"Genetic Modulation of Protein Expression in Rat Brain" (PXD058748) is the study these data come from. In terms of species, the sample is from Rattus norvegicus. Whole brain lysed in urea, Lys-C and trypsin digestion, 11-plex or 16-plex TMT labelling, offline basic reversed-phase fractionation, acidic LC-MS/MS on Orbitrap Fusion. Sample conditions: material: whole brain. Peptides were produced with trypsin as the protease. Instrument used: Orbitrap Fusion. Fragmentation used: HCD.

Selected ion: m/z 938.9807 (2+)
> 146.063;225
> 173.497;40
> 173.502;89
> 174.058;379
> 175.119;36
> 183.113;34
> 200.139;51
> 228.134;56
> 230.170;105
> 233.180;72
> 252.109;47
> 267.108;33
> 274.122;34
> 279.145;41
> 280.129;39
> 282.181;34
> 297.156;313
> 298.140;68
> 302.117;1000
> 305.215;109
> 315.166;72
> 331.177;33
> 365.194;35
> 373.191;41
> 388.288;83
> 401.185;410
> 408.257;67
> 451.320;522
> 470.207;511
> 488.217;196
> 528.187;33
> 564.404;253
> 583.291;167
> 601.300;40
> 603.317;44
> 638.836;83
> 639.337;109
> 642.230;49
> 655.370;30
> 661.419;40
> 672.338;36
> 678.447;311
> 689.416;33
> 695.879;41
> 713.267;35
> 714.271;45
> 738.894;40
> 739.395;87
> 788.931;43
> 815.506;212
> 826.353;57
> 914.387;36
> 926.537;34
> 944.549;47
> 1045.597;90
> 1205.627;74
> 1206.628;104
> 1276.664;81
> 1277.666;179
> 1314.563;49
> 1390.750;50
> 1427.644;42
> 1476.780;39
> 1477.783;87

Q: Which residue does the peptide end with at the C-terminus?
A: K, that is, lysine.

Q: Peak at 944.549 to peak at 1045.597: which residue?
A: It works out to 101.048, which fits threonine (T) (residue mass 101.048).

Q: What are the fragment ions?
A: y1 +K(tmtpro) = 451.320, y2 +L = 564.404, y3 +N = 678.447, y4 +H = 815.506, y5 +E = 944.549, y6 +T = 1045.597, y7 +C(cam) = 1205.627, y7^2 = 603.317, y8 +A = 1276.664, y8^2 = 638.836, y10 +SI = 1476.780, y10^2 = 738.894, b1 +(ac)-M = 174.058, b2 +Q = 302.117, b3 +V = 401.185, b4 +S = 488.217, b5 +I = 601.300, b6 +A = 672.338, y3-NH3 = 661.419, y5-H2O = 926.537, b4-H2O = 470.207, b5-H2O = 583.291, a1 = 146.063, a2 = 274.122, a3 = 373.191, int. QV-CO = 200.139, int. QV = 228.134, int. HN = 252.109, int. EH = 267.108, int. QVS-H2O = 297.156, int. QVS = 315.166, int. HNL = 365.194, int. C(cam)TEH = 528.187, intact tag = 305.215, y8^2 M+1 = 639.337, y7 M+1 = 1206.628

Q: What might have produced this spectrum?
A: (ac)-MQVSIAC(cam)TEHNLK(tmtpro)
Reliability: confident, 99%